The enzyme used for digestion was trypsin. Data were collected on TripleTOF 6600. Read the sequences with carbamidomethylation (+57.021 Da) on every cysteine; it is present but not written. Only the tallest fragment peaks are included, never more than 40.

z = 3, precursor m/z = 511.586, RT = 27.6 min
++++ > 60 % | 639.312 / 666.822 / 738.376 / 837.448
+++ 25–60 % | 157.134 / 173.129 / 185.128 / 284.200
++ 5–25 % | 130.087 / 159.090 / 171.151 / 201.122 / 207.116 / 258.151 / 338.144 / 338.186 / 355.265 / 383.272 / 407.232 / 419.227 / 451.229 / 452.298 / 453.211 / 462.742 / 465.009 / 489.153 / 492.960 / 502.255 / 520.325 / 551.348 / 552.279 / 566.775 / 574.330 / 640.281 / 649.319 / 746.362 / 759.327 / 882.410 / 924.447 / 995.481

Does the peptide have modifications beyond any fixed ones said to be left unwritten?
No, there is none to report.

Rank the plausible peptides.
SIAEHLSCDLPYK (very high, 99%)

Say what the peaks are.
407.23  y3
882.41  y7
995.48  y8
566.78  y9^2
666.82  y11^2
201.12  b2
738.38  b7
130.09  y1-NH3
173.13  a2
157.13  IA-CO internal
185.13  IA internal
338.14  AEH internal
451.23  IAEH internal

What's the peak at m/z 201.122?
Ion b2 is the peak at m/z 201.122: the first 2 residues (SI), charge 1+.

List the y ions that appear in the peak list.
y3, y7, y8, y9 and y11.